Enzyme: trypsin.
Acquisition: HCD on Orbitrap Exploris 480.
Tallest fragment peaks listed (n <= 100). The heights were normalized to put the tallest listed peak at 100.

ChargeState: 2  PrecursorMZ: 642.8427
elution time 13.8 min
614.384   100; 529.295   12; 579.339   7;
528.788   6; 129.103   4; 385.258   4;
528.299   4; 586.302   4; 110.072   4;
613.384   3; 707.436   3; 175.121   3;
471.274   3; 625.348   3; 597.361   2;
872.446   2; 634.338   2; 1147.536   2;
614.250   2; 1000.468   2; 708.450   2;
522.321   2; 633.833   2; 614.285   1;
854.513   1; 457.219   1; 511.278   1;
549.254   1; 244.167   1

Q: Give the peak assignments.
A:
  175.121 y1 +R
  385.258 y3 +PL
  522.321 y4 +H
  579.339 y5 +G
  707.436 y6 +K
  854.513 y7 +F
  471.274 y8^2 +S
  528.788 y9^2 +D
  586.302 y10^2 +D
  633.833 parent-18^2
  634.338 parent-17^2
  110.072 imm. H

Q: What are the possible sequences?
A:
#1 LDDSFKGHPLR (99%)

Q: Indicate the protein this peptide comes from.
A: NADH-quinone oxidoreductase subunit C (SAMN02745219_02981, A0A1M6KVJ9, Desulfofundulus thermosubterraneus), residues 132 to 142.

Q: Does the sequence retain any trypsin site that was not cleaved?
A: Uncut after K6; total 1.

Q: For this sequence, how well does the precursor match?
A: Referenced to the computed m/z of 642.8384, the error is +6.7 ppm.